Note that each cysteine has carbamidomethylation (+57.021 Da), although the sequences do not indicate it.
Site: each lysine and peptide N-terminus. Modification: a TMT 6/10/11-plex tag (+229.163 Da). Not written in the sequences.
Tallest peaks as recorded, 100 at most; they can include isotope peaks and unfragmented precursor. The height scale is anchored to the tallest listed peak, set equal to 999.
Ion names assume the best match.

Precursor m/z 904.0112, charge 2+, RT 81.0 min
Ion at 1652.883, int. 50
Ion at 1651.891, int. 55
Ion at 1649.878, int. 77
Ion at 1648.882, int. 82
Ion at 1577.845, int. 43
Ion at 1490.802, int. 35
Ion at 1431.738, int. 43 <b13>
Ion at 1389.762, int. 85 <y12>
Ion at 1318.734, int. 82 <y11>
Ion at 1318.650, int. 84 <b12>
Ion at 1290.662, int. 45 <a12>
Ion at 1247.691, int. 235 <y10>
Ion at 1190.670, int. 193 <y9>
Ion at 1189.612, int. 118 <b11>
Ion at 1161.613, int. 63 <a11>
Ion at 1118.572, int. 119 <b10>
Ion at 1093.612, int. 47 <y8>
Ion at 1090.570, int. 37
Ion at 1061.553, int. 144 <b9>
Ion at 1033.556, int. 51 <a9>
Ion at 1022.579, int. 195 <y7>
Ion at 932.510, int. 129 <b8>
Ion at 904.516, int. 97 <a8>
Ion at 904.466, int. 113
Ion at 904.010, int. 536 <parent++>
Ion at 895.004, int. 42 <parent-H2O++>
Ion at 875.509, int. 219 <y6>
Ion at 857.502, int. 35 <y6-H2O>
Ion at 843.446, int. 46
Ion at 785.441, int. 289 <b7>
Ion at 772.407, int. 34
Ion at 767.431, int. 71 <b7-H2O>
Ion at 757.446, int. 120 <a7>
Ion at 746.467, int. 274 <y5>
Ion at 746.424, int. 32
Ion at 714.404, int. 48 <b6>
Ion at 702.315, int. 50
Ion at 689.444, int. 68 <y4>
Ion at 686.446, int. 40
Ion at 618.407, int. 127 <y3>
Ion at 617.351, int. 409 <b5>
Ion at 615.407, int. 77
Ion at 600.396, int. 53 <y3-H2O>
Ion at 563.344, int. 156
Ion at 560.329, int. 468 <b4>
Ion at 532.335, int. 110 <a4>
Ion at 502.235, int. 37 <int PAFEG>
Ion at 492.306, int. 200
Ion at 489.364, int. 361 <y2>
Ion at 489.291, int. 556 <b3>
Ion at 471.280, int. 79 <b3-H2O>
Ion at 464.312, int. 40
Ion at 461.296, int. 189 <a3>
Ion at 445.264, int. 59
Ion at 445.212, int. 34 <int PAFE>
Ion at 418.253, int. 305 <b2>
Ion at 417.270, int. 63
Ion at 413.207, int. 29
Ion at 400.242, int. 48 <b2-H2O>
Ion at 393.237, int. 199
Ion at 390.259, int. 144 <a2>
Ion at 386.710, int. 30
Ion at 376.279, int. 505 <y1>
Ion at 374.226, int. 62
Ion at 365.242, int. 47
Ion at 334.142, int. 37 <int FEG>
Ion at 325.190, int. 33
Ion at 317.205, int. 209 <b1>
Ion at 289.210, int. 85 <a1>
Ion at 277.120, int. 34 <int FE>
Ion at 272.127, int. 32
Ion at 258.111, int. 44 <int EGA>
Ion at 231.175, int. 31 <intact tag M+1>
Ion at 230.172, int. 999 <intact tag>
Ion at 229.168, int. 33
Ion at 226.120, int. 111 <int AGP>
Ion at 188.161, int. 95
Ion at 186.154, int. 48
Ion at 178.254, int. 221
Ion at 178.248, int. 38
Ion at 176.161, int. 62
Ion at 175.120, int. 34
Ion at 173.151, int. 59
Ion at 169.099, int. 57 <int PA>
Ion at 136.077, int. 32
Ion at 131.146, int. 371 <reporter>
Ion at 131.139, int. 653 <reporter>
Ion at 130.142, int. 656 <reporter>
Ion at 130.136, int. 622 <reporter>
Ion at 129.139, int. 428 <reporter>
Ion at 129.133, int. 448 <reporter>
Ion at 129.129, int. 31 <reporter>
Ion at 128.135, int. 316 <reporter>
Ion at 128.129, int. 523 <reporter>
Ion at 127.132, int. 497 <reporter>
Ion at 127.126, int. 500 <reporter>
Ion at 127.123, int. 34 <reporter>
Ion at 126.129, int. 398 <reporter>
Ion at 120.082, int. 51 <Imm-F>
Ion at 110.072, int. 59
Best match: STAAGPAFEGAEIK
Probability correct: 0.99
PTMs: only the fixed ones
Formula: C75[13C]8H133N17[15N]2O25
Calculated monoisotopic mass: 1805.9929 Da
Mass error: +8.3 ppm
Matched intensity: 85%
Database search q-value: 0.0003
Observed mass: 1806.008 Da
Cleavage: one end was not made by the enzyme
Residues whose order the peaks leave open: none

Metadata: The biological source of the sample is Desulfitobacterium hafniense DCB-2. The sample: strain: DCB-2; material: cells; extract: OFF-Gel peptide fraction; fraction: 02. The proteins underwent trypsin digestion. These are HCD spectra acquired on Orbitrap Fusion Lumos.